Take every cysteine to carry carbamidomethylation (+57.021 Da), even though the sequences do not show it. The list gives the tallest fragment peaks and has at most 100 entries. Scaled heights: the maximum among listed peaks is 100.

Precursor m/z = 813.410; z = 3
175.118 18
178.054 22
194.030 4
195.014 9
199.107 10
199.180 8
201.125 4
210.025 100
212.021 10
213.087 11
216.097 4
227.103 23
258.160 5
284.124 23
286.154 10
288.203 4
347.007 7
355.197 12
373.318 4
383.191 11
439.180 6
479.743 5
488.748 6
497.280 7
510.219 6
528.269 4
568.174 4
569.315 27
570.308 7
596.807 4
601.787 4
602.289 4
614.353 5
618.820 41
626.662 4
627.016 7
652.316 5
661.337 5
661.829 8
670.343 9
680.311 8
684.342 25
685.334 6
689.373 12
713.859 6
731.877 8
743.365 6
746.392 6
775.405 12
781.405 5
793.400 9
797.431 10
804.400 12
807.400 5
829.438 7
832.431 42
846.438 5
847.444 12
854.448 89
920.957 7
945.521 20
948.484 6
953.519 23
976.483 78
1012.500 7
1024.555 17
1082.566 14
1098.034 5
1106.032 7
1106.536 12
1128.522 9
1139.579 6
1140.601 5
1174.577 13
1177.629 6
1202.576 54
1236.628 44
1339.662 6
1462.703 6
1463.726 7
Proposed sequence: SQGRFLGTEPEPDAVGLDSGHIR (confidence 0.99)
Modifications: none; Formula: C104H164N32O36; Intensity explained: 58%; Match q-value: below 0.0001; Protein match: Thiosulfate sulfurtransferase (TST, Q16762); Position in protein: 184-206; Organism: Homo sapiens
Peak annotations: 175.118 = y1 | 288.203 = y2 | 569.315 = y5 | 684.342 = y6 | 797.431 = y7 | 854.448 = y8 | 953.519 = y9 | 1024.555 = y10 | 1139.579 = y11 | 1236.628 = y12 | 618.820 = y12^2+ | 1462.703 = y14 | 731.877 = y14^2+ | 216.097 = b2 | 689.373 = b6 | 746.392 = b7 | 847.444 = b8 | 976.483 = b9 | 488.748 = b9^2+ | 1202.576 = b11 | 601.787 = b11^2+ | 743.365 = b14^2+ | 829.438 = b8-H2O | 479.743 = b9-H2O^2+ | 528.269 = b10-H2O^2+ | 948.484 = a9 | 1174.577 = a11 | 807.400 = prec-H2O^3+ | 199.107 = internal EP-CO | 213.087 = internal PD | 227.103 = internal EP | 284.124 = internal PDA | 383.191 = internal PDAV | 439.180 = internal PEPD | 510.219 = internal PEPDA | 602.289 = b11^2+ M+1

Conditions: Species listed for the study: Homo sapiens and Mus musculus. Cleavage enzyme: trypsin. Spectra from Q Exactive.